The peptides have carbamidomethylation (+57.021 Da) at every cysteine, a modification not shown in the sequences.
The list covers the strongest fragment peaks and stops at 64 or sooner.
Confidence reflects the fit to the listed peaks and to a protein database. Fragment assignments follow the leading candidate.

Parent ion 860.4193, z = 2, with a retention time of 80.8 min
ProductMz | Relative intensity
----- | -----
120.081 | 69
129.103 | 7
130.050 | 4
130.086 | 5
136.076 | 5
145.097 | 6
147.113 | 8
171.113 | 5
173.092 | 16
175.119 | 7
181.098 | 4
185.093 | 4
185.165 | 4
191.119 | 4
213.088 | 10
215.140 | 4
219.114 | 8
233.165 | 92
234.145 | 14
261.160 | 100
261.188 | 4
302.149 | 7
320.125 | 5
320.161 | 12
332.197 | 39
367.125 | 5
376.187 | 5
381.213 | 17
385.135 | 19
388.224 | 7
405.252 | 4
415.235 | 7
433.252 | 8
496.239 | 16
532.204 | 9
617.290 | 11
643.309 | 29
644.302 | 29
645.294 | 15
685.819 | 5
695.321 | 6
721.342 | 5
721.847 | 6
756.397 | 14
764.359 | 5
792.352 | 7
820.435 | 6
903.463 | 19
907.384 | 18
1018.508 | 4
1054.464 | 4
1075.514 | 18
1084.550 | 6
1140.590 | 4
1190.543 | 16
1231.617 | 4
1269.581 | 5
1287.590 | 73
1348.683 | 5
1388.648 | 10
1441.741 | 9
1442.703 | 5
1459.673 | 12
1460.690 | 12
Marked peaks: y1+ +K 147.113, y2+ +S 234.145, y3+ +F 381.213, y4+ +D 496.239, y5+ +F 643.309, y6+ +L 756.397, y7+ +F 903.463, y9+ +GD 1075.514, y10+ +D 1190.543, y11+ +P 1287.590, y11++ 644.302, y12+ +T 1388.648, y13+ +A 1459.673, b2+ +LF 261.160, b3+ +A 332.197, y1-H2O+ 129.103, y1-NH3+ 130.086, y11-H2O+ 1269.581, y12-H2O++ 685.819, y13-H2O++ 721.342, b4-H2O+ 415.235, a2+ 233.165, int. AT-CO 145.097, int. AT 173.092, int. PD-CO 185.093, int. FA-CO 191.119, int. PD 213.088, int. FA 219.114, int. FAT-H2O 302.149, int. GDF 320.125, int. FAT 320.161, int. DFL 376.187, int. PDGD 385.135, int. PDGDF 532.204, F immonium 120.081, y13-H2O++ iso1 721.847
Rank 1: LFATPDGDFLFDFSK, probability 99%
Modifications: none
Molecular formula: C83H114N16O24
Calculated monoisotopic mass: 1718.8192 Da
Precursor mass error: +2.8 ppm
Matched intensity: 80%
Cleavages seen: 12 of 14
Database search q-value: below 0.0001
Neutral mass: 1718.824 Da
Order taken from the database: L1-F2, G7-D8

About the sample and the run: Cleavage enzyme: trypsin. Fragmentation was carried out by HCD.